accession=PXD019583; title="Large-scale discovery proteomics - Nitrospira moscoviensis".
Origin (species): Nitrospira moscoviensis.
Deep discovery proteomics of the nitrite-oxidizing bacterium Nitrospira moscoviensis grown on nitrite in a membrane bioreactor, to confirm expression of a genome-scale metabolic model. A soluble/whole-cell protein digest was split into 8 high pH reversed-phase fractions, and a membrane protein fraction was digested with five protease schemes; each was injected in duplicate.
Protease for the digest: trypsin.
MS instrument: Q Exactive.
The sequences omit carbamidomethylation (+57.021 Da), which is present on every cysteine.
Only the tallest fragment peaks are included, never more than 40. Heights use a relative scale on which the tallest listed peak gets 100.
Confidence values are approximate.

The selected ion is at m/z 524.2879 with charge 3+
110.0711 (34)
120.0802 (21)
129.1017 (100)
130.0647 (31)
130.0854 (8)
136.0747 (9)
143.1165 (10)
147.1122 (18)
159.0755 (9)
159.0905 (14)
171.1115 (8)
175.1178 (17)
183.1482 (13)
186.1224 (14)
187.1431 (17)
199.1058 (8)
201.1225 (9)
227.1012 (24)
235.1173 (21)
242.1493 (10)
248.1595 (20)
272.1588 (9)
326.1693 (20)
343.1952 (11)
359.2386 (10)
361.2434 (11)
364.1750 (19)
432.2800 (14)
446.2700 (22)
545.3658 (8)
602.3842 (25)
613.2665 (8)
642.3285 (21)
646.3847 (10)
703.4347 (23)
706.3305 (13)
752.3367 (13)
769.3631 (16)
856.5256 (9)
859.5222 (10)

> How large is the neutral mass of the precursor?
That works out to 1569.842 Da: (m/z − 1.00728) × 3.

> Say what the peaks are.
110.0711	immonium H
120.0802	immonium F
129.1017	y1-H2O
130.0854	y1-NH3
147.1122	y1
242.1493	GLA internal
248.1595	y2
272.1588	TGL internal
343.1952	TGLA internal
361.2434	y3
432.2800	y4
545.3658	y5
602.3842	y6
613.2665	b5
703.4347	y7
752.3367	b7-NH3
769.3631	b7
859.5222	y9

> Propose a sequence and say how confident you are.
QFHEAVGVTGLALTK
Certainty: 0.99

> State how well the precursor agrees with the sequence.
The mass error is -6.1 ppm, as the calculated m/z is 524.2911.

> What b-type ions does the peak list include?
b5 and b7.

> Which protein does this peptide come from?
Signal recognition particle receptor FtsY (ftsY, A0A0K2GIP2), residues 244 to 258.

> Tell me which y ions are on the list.
y1, y2, y3, y4, y5, y6, y7 and y9.